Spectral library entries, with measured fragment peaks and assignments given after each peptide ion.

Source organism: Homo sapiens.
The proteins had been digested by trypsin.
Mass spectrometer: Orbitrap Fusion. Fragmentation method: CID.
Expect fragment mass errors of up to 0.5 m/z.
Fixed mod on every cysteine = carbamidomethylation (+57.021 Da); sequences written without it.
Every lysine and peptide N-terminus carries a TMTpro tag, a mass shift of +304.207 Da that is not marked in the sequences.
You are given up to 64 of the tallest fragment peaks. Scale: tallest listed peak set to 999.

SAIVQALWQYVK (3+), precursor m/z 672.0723
BEGIN PEAKS
733.1,"999" b10++
782.7,"623" b11++
587.5,"528" b8++
451.3,"456" y1
550.4,"340" y2
494.4,"289" b7++
734.0,"240"
713.5,"210" y3
930.7,"196"
783.5,"176"
437.9,"129" b6++
987.7,"111" b7
841.6,"98" y4
714.5,"90" y3 M+1
551.4,"88" y2 M+1
651.3,"77"
452.3,"70" y1 M+1
641.8,"66"
988.6,"63" b7 M+1
929.8,"63"
421.3,"63" y4++
652.4,"62"
928.2,"61"
663.8,"57"
931.6,"56"
624.2,"56"
729.1,"51"
588.4,"50"
1027.7,"45" y5
514.3,"43"
720.1,"42" y9++
804.5,"42"
576.3,"41" b3
655.4,"41"
692.1,"41"
789.2,"40"
656.3,"40"
929.0,"39"
715.6,"39"
769.9,"38"
775.7,"37"
842.6,"37" y4 M+1
1173.8,"37" b8
754.6,"37"
515.1,"35"
800.8,"34"
787.8,"34"
809.5,"33"
719.0,"32"
315.2,"32"
725.5,"31"
631.9,"30"
450.4,"30"
717.0,"29"
706.0,"29"
654.4,"29"
605.5,"28"
598.5,"27"
803.3,"27"
412.3,"27"
657.2,"26"
505.8,"26"
659.3,"26"
666.8,"26"
END PEAKS
Confidence: firm, 99%

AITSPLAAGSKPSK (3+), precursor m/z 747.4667
BEGIN PEAKS
1043.4,"999"
803.8,"703" b11++
1042.5,"642"
1041.4,"499"
635.5,"477" y3
1044.3,"356"
677.5,"227" b4 or y8++
729.6,"196"
794.9,"169"
726.9,"163"
606.7,"156" y6++
804.6,"149"
636.5,"138" y3 M+1
782.8,"125" y10++
733.9,"121" y9++
733.2,"118"
944.2,"116"
676.0,"115"
642.1,"109" y7++
678.5,"105"
945.2,"103"
789.8,"101"
895.5,"99" b13++
1006.1,"98"
580.8,"97"
738.6,"94"
771.0,"93"
736.4,"92"
489.4,"91" b2
1006.8,"89"
877.3,"88"
933.8,"86"
741.5,"84" precursor-H2O+++
1034.0,"83"
451.4,"82" y1
826.2,"82" y11++
376.3,"80" b1
659.5,"79" b4-H2O
933.0,"75" y13++
633.2,"72"
721.8,"71"
735.6,"69"
876.6,"69" y12++
1029.7,"69" b8
732.4,"61"
833.2,"61"
891.1,"60"
790.6,"59"
534.5,"59" y4++
889.9,"59"
958.7,"59" b7
887.7,"58" b6
577.8,"56"
1034.9,"56"
847.0,"55"
725.9,"54"
695.1,"53"
739.4,"52"
1005.3,"52"
1211.8,"51" y6
731.6,"50"
590.4,"49" b3
1056.9,"48"
894.4,"47"
END PEAKS
Confidence: firm, 99%

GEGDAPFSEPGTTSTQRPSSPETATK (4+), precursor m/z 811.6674
BEGIN PEAKS
684.4,"999" y17+++
1025.8,"754" y17++
892.5,"637"
678.3,"569"
1012.2,"454" b17++
1194.6,"439" b9
803.1,"410"
1016.8,"388"
552.4,"371" y2
734.4,"363" b5
1017.7,"324"
1013.1,"314"
1195.6,"312" b9 M+1
798.6,"308"
611.6,"301" y9++
898.4,"288" y14++
1026.7,"281"
932.1,"271"
1147.8,"245" b20++
730.6,"225"
678.9,"213"
1148.7,"203"
787.1,"172"
763.5,"162"
451.3,"158" y1
476.0,"152" y6++
932.8,"143"
735.5,"141" b5 M+1
588.8,"138"
837.8,"135"
553.4,"125" y2 M+1
893.4,"122"
1196.6,"115"
672.4,"115"
978.4,"112" b7
589.4,"108"
847.6,"104" y13++
416.3,"101"
689.6,"96" y10++
886.7,"95"
489.8,"95"
780.4,"91"
899.2,"89"
750.5,"88"
767.6,"87"
443.1,"86"
753.3,"80" y11++
838.8,"79"
602.8,"78"
1007.7,"75"
795.3,"73"
685.6,"70"
949.0,"68" y15++
754.0,"68"
804.2,"67"
623.6,"65" y3
766.8,"64" b13-H2O++
612.7,"64"
796.3,"63"
1261.9,"62"
1260.8,"62" b22++
744.5,"60"
725.5,"58"
889.1,"58" y14-H2O++
END PEAKS
Confidence: firm, 99%

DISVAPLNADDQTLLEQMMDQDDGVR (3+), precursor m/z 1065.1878
BEGIN PEAKS
1130.4,"999" b18++
790.5,"716" b5
804.4,"410" y7
719.5,"393" b4
814.2,"386" b13-H2O++
935.6,"366" y8
823.1,"356" b13++
870.4,"348" b14-H2O++
871.2,"342"
1510.6,"323" b25++
1194.5,"279" y10
1323.6,"239" y11
936.5,"236" y8 M+1
791.5,"232" b5 M+1
1131.3,"226"
1202.9,"222" y21++
1436.6,"178" y12
1511.3,"177"
1000.7,"176" b7 or b16++
1195.6,"175"
561.3,"159" y5
1047.7,"154"
1324.6,"150" y11 M+1
805.4,"145" y7 M+1
689.4,"139" y6
1196.4,"131"
1437.7,"122" y12 M+1
879.7,"111" b14++
1053.7,"99"
1185.7,"96" b9
720.5,"92" b4 M+1
1757.9,"84" b14
446.3,"84" y4
1177.5,"80" y10-NH3
1242.7,"78"
533.4,"74" b2
747.5,"74"
331.3,"74" y3
1114.7,"73" b8
1501.6,"73"
1871.0,"72" b15
1121.4,"70"
1343.8,"66"
1317.5,"66"
1186.7,"65"
1305.6,"65" y11-H2O
1758.9,"64" b14 M+1
1210.7,"62"
927.3,"62" b15-H2O++
1001.8,"62"
701.4,"60" b4-H2O
991.7,"59" b16-H2O++
1203.7,"58"
1241.7,"57"
1300.7,"57" b10
1415.8,"57" b11
1281.7,"56"
786.4,"56" y7-H2O
1238.4,"55" y22++
1549.7,"54" y13
1178.4,"54" y10-NH3 M+1
1543.8,"54" b12
1048.6,"53"
1282.6,"51"
END PEAKS
Confidence: firm, 99%

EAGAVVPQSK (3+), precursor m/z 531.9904
BEGIN PEAKS
382.4,"999" y4++
831.6,"332" b6
416.4,"193" b6++
832.6,"138" b6 M+1
763.5,"114" y4
366.8,"61" b5++
572.6,"55"
732.4,"52" b5
373.4,"51"
520.2,"45"
431.9,"38" y5++
764.5,"36" y4 M+1
451.4,"35" y1
830.5,"23"
522.7,"22"
523.4,"22"
733.5,"19" b5 M+1
657.4,"18"
538.4,"17"
525.8,"16"
656.2,"16"
510.8,"14"
226.1,"14"
908.5,"13"
516.0,"12"
513.2,"12"
512.2,"11"
517.2,"11"
762.6,"11"
END PEAKS
Confidence: good, 95%

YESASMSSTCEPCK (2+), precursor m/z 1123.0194
BEGIN PEAKS
708.5,"999" y3
1537.7,"643" b11
1538.7,"579" b11 M+1
709.5,"315" y3 M+1
1272.6,"311" y8
1105.5,"275"
1114.3,"227" precursor-H2O++
1060.5,"212" b7
842.5,"211" b5
755.4,"204" b4
1490.7,"200" y10
1273.7,"194" y8 M+1
997.6,"184" y5
1185.6,"178" y7
597.3,"175" b2
1491.7,"174" y10 M+1
973.5,"167" b6
1098.6,"162" y6
1539.7,"144"
955.5,"141" b6-H2O
1649.8,"139" y12 M+1
1648.8,"138" y12
468.3,"129" b1
451.3,"122" y1
837.5,"119" y4
1099.6,"117" y6 M+1
1186.6,"110" y7 M+1
1403.7,"105" y9
1778.8,"103" y13 M+1
1777.8,"103" y13
684.3,"103" b3
1561.8,"101" y11
1061.6,"97" b7 M+1
1230.6,"94" b9-H2O
1404.7,"92" y9 M+1
1408.6,"87" b10
998.5,"84" y5 M+1
819.5,"84" y4-H2O
974.6,"81" b6 M+1
1409.6,"78" b10 M+1
1562.7,"76" y11 M+1
956.5,"75"
1008.9,"69"
1248.6,"68" b9
1447.7,"63"
1446.7,"61"
1129.5,"60" b8-H2O
843.6,"59" b5 M+1
756.4,"58" b4 M+1
1794.8,"58" b13
1077.9,"57"
710.4,"57"
1249.6,"57" b9 M+1
1231.5,"57" b9-H2O M+1
1795.8,"56" b13 M+1
1492.7,"55"
971.2,"54"
1101.7,"53"
824.4,"53" b5-H2O
598.3,"50" b2 M+1
1509.7,"50" a11
707.5,"49"
1147.6,"48" b8
611.4,"48" y2
END PEAKS
Confidence: firm, 99%